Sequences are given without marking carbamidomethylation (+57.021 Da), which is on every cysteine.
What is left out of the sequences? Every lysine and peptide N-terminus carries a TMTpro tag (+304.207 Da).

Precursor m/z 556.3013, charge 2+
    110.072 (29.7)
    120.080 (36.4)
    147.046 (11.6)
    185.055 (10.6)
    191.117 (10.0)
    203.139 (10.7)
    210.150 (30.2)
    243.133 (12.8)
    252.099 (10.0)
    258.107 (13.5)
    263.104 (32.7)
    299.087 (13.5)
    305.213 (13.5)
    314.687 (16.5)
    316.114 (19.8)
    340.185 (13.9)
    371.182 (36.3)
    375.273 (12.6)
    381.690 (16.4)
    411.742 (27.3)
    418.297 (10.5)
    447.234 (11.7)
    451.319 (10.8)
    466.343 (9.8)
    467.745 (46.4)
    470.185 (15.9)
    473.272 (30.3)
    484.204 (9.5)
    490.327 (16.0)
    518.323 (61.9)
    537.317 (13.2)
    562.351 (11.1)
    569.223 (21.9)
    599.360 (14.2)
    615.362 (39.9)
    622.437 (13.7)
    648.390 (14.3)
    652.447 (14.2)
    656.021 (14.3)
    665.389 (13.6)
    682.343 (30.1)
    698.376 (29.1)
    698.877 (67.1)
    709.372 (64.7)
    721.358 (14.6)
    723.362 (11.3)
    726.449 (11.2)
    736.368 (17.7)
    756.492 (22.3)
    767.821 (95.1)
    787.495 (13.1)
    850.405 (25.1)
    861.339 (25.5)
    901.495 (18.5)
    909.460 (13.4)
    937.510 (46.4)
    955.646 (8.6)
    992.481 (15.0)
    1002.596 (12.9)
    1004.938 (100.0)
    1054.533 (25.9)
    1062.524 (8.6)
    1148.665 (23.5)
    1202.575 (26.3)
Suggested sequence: none found

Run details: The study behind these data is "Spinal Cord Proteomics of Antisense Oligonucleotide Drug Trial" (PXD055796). Species of origin: Homo sapiens. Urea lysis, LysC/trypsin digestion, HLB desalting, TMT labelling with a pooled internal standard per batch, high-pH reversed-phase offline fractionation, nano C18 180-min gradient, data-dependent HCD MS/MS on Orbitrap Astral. Sample conditions: run type: fraction series; material: spinal cord tissue; extract: high-pH reversed-phase peptide fraction; fraction: 60. Digested with trypsin. The mass spectrometer used was Orbitrap Astral, with HCD as the fragmentation method.